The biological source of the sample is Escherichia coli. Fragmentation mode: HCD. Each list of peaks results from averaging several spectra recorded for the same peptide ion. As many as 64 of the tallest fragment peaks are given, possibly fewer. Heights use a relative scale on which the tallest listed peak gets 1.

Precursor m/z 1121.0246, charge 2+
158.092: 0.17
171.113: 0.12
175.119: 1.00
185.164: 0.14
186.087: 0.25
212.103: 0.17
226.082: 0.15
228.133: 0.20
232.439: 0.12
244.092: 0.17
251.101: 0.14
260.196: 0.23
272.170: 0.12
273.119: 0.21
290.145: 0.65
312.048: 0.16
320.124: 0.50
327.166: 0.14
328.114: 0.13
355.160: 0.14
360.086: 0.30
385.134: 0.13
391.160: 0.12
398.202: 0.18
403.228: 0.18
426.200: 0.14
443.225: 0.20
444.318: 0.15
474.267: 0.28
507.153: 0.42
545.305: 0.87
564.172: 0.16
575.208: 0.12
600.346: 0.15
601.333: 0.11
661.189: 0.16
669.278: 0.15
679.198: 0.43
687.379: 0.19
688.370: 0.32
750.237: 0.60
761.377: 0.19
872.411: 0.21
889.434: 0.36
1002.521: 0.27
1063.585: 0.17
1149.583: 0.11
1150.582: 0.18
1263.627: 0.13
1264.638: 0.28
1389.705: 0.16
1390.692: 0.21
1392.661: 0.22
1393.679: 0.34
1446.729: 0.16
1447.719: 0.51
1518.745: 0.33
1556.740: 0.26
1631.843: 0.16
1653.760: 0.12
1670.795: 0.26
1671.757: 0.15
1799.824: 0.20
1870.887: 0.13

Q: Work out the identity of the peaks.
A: 158.092 is y1-NH3+ | 175.119 is y1+ | 273.119 is y2-NH3+ | 290.145 is y2+ | 355.160 is b4-NH3+ | 391.160 is int. ENF | 403.228 is y3+ | 426.200 is b5-NH3+ | 443.225 is b5+ | 474.267 is y4+ | 545.305 is y5+ | 669.278 is b7-NH3+ | 761.377 is y7+ | 872.411 is y8-NH3+ | 889.434 is y8+ | 1002.521 is y9+ | 1149.583 is y10+ | 1263.627 is y11+ | 1392.661 is y12+ | 1393.679 is y12+ 13C

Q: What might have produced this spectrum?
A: SGLNAENYENFIQTDAAIN(+0.98)R
Probability: 99%

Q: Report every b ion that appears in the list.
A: b5.

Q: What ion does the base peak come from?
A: The ion y1+ accounts for m/z 175.119: the last residue (R), charge 1+.

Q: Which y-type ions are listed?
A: y1, y2, y3, y4, y5, y7, y8, y9, y10, y11 and y12.